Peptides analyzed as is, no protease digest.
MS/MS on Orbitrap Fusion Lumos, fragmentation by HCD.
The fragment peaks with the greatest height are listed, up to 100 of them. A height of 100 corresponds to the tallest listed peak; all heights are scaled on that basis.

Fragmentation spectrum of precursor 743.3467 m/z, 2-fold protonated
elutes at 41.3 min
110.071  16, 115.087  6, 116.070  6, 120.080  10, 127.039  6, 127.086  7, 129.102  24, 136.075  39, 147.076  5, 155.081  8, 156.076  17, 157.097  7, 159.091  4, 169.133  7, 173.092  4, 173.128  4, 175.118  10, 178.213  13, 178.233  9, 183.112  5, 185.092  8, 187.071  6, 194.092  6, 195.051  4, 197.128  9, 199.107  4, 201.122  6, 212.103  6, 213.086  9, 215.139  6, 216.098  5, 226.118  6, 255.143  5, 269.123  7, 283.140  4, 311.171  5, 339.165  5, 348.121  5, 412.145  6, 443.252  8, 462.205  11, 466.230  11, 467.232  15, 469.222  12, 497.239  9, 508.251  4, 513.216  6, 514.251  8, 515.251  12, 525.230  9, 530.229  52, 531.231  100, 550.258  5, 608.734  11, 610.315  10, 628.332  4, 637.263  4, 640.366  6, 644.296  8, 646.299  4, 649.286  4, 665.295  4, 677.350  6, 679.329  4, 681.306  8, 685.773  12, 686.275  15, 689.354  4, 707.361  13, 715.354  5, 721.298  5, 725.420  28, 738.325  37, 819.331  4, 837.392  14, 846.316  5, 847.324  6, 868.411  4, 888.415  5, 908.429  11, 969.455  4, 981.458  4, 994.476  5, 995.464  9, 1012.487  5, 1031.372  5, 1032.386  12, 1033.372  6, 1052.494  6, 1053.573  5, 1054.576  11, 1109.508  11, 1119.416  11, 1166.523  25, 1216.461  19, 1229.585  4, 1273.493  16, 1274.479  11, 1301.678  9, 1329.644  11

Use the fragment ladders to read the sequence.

The precursor at m/z 743.3467, charge 2+, has a neutral mass of 1484.679 Da.

Reading the y ions from the C-terminus, with water plus a proton (19.018) as the start:
y1 175.118: +156.100 = R
y3 469.222: +294.104 = a gap that could be F + M(+15.99), or M + Y
y5 681.306: +212.084 = a gap that could be D + P
y6 738.325: +57.019 = G
y7 837.392: +99.067 = V
y8 908.429: +71.037 = A
y9 995.464: +87.035 = S
y10 1052.494: +57.030 = G
y11 1109.508: +57.014 = G
y12 1166.523: +57.015 = G
From: last y ion; to: whole peptide (MH+); difference: 319.16 = a gap that could be R + Y

Here is the b series, read from the N-terminus and starting from a proton (1.007):
b 157.097: +156.090 = a gap that could be R, or G + V
b 649.286: +492.189 = residues left unassigned

Between the cleavages of b 157.097 and y 1166.523, by the precursor mass: 163.07 = Y

These steps get as far as {156.090}YGGGSAVG{212.084}{294.104}R, leaving the gaps open.

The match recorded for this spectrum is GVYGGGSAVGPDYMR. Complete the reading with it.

Gap 156.090 -> GV (156.090)
Gap 212.084 -> PD (212.080)
Gap 294.104 -> YM (294.104)
Calculated mass 1484.672 Da; observed 1484.679 Da.

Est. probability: 0.99
Identified fragments: y1+ 175.118, y3+ 469.222, y5+ 681.306, y6+ 738.325, y7+ 837.392, y8+ 908.429, y9+ 995.464, y10+ 1052.494, y11+ 1109.508, y12+ 1166.523, y13++ 665.295, b2+ 157.097, b8+ 649.286, y6-NH3+ 721.298, a2+ 129.102, internal-GSA 216.098, imm Y 136.075